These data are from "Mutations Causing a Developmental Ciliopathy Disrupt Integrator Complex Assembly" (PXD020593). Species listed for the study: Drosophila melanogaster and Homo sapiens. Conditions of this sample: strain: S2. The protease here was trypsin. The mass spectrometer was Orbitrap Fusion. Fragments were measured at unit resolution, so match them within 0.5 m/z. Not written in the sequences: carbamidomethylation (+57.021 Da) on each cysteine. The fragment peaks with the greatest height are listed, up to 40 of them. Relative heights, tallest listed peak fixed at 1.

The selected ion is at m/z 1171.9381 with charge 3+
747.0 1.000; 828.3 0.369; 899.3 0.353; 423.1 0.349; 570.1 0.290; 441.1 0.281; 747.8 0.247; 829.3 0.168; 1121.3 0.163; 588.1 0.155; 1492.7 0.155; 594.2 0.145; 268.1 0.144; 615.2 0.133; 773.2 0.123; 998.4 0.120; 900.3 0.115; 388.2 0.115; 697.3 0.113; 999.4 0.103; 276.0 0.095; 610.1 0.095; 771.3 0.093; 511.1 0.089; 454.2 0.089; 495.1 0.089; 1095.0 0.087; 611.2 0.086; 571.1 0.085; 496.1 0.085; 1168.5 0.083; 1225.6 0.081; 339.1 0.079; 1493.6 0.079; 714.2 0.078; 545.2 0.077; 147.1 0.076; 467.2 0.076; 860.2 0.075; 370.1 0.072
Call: [Gln->pyro-Glu]-QDLTFQGSGYNMSPLGVSGVPGLGGLVAGGVAGVAVAK
Assignment confidence: 90%
Lower-ranked matches: n/a
Formula: C156H249N41O49S
Matched intensity: 72%
Measured neutral mass: 3512.792 Da
Order not fixed by the main ion series: Q1-T4, Q6-G7, G9-M12, S13-V20, P21-L23, G25-L26, A32-V34, A35-A37
Fragment assignments: 147.1 = y1, 388.2 = y4, 615.2 = y7, 714.2 = y8, 771.3 = y9, 828.3 = y10, 899.3 = y11, 998.4 = y12, 1168.5 = y14, 1225.6 = y15, 1492.7 = y18, 747.0 = y18(2+), 1095.0 = y26(2+), 441.1 = b4, 588.1 = b5, 773.2 = b7, 860.2 = b8, 370.1 = y4-H2O, 697.3 = y8-NH3, 423.1 = b4-H2O, 570.1 = b5-H2O, 829.3 = y10+i, 900.3 = y11+i, 1493.6 = y18+i